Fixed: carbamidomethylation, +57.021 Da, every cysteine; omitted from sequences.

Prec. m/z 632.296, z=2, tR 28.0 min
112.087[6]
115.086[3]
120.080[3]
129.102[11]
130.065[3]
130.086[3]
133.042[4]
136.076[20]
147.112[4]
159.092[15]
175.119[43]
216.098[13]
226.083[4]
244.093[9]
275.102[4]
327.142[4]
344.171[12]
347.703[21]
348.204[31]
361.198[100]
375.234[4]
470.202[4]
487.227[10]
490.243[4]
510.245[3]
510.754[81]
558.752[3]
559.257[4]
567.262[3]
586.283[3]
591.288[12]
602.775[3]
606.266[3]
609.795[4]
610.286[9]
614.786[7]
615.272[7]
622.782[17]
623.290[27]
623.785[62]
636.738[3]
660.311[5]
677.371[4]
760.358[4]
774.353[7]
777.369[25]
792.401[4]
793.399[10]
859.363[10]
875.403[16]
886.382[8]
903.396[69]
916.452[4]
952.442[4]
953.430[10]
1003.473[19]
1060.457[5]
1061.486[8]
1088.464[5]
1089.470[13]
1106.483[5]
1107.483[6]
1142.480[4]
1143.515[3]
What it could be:
* NESRWTEWR	0.99
Chemical formula: C55H78N18O17
Explained intensity: 67%
Cleavages seen: 6 of 8
Observed mass: 1262.577 Da
Residues whose order the peaks leave open: N1-E2, S3-R4
Labelled peaks:
112.087[6] "immonium R-NH3"
115.086[3] "n/a"
120.080[3] "n/a"
129.102[11] "n/a"
130.065[3] "n/a"
130.086[3] "n/a"
133.042[4] "n/a"
136.076[20] "n/a"
147.112[4] "n/a"
159.092[15] "immonium W"
175.119[43] "y1+"
216.098[13] "a2+"
226.083[4] "b2-H2O+"
244.093[9] "b2+"
275.102[4] "n/a"
327.142[4] "n/a"
344.171[12] "y2-NH3+"
347.703[21] "n/a"
348.204[31] "n/a"
361.198[100] "y2+"
375.234[4] "n/a"
470.202[4] "b4-NH3+"
487.227[10] "b4+"
490.243[4] "y3+"
510.245[3] "n/a"
510.754[81] "y7++"
558.752[3] "n/a"
559.257[4] "n/a"
567.262[3] "n/a"
586.283[3] "n/a"
591.288[12] "y4+"
602.775[3] "n/a"
606.266[3] "n/a"
609.795[4] "n/a"
610.286[9] "n/a"
614.786[7] "n/a"
615.272[7] "n/a"
622.782[17] "n/a"
623.290[27] "precursor-H2O++"
623.785[62] "precursor-NH3++"
636.738[3] "n/a"
660.311[5] "n/a"
677.371[4] "n/a"
760.358[4] "n/a"
774.353[7] "b6+"
777.369[25] "y5+"
792.401[4] "n/a"
793.399[10] "n/a"
859.363[10] "n/a"
875.403[16] "a7+"
886.382[8] "n/a"
903.396[69] "b7+"
916.452[4] "n/a"
952.442[4] "n/a"
953.430[10] "n/a"
1003.473[19] "y7-NH3+"
1060.457[5] "n/a"
1061.486[8] "a8+"
1088.464[5] "n/a"
1089.470[13] "b8+"
1106.483[5] "n/a"
1107.483[6] "n/a"
1142.480[4] "n/a"
1143.515[3] "n/a"

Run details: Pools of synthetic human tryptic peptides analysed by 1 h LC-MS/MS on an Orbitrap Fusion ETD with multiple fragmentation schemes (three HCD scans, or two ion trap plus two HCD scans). Conditions of this sample: run type: standard. MS/MS fragmentation: HCD. Source: synthetic peptides.